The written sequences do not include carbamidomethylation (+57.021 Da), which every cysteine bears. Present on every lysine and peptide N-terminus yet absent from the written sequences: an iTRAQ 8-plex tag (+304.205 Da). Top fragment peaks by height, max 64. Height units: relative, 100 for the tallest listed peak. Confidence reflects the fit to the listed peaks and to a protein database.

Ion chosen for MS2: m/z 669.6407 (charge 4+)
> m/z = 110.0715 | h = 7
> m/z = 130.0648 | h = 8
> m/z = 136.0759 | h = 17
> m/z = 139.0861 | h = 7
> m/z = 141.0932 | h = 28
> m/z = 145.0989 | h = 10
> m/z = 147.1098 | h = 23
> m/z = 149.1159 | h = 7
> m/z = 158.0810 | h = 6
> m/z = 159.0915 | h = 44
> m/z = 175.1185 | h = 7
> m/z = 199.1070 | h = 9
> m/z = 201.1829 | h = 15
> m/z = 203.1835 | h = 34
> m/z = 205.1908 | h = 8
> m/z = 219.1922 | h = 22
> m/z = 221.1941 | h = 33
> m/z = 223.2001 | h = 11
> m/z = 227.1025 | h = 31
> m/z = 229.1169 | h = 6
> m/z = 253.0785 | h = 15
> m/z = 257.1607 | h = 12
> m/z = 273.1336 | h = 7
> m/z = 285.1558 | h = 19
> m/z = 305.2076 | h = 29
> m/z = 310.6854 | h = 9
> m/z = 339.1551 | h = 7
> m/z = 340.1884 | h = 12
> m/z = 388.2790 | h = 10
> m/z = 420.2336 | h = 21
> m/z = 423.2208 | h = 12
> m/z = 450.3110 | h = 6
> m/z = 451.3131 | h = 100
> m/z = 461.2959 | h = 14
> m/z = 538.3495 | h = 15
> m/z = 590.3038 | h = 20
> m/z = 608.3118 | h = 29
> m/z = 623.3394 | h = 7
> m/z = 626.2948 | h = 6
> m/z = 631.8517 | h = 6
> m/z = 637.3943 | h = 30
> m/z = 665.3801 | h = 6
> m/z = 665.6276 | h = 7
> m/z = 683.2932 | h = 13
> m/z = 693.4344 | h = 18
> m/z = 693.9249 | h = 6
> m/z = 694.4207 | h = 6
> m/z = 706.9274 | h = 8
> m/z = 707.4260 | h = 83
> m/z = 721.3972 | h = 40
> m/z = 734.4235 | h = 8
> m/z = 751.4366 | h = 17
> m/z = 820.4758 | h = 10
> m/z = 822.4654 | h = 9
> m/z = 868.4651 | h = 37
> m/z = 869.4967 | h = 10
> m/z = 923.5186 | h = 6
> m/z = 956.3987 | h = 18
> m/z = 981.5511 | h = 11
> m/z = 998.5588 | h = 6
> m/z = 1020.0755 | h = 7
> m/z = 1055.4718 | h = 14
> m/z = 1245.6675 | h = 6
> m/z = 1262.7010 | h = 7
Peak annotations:
- imm(W), 159.0915
- int PE-CO, 199.1070
- int PE, 227.1025
- tag ion, 305.2076
- y2-NH3²⁺, 310.6854
- b1, 420.2336
- y1, 451.3131
- b3-H2O, 590.3038
- b3, 608.3118
- y8-NH3²⁺, 623.3394
- y8²⁺, 631.8517
- y2, 637.3943
- parent-NH3⁴⁺, 665.3801
- parent-NH3⁴⁺ iso1, 665.6276
- b7²⁺, 707.4260
- b4, 721.3972
- y3, 751.4366
- b9²⁺, 820.4758
- y4, 822.4654
- b5, 868.4651
- y5, 923.5186
- b6, 981.5511
- b13²⁺, 1020.0755
- y8-NH3, 1245.6675
- y8, 1262.7010
Putative IDs:
  DSTLFIKPELTANWK [almost certain]
Mods: only the fixed ones; Explained intensity: 54%; Bonds covered: 12 of 14; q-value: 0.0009; Precursor neutral mass: 2674.534 Da; Order taken from the database: S2-T3, P8-E9

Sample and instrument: Species sampled: Penaeus vannamei. Recorded for this sample: material: hepatopancreas; treatment: white spot syndrome virus infection; time: 12 h post infection. Protein digestion was performed with trypsin. Acquired on Q Exactive HF.